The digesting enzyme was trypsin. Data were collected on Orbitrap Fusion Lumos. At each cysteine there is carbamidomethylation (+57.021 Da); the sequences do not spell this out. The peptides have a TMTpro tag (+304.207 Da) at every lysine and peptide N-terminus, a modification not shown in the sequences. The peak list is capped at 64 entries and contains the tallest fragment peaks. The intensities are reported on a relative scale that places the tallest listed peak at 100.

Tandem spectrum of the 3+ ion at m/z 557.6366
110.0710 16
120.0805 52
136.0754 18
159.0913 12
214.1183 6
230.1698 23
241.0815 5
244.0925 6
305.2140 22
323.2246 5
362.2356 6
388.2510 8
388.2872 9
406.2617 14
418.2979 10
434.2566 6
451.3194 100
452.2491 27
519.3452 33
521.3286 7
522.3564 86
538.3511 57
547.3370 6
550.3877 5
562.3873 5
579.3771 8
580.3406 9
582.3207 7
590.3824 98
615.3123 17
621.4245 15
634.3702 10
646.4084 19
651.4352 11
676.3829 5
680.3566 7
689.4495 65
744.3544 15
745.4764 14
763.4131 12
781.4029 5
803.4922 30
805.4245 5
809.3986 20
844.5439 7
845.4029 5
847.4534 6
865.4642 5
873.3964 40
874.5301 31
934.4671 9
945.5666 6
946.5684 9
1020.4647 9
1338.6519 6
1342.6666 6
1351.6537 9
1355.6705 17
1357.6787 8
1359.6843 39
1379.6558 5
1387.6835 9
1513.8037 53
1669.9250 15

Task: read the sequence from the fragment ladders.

Precursor: m/z 557.6366; charge: 3+; neutral mass: 1669.888 Da.

y ladder (C-terminus first), start = water + proton (19.018):
y1 451.3194: +432.3016 = K(+304.21)
y2 538.3511: +87.0317 = S
y3 651.4352: +113.0841 = L/I
Step from the final y ion to the whole peptide (MH+): 1019.46 = a gap, not read here

Starting from a proton (1.007), the b series reads from the N-terminus:
b1 452.2491: +451.2418 = M(+15.99) with the terminal +304.21
b2 615.3123: +163.0632 = Y
b3 744.3544: +129.0421 = E
b4 873.3964: +129.0420 = E
b5 1020.4647: +147.0683 = F
From the last b ion to the whole peptide (MH+, less water): 632.42 = a gap, not read here

Match: M[Oxidation]YEEFLSK, calculated mass 1669.888 Da. These steps cannot tell L from I.

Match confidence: secure
Fragment annotation: 120.0805 immonium F, 136.0754 immonium Y, 305.2140 intact tag, 451.3194 y1, 452.2491 b1, 521.3286 y2-NH3, 538.3511 y2, 615.3123 b2, 651.4352 y3, 680.3566 b3-CH4SO, 744.3544 b3, 809.3986 b4-CH4SO, 845.4029 a4, 873.3964 b4, 1020.4647 b5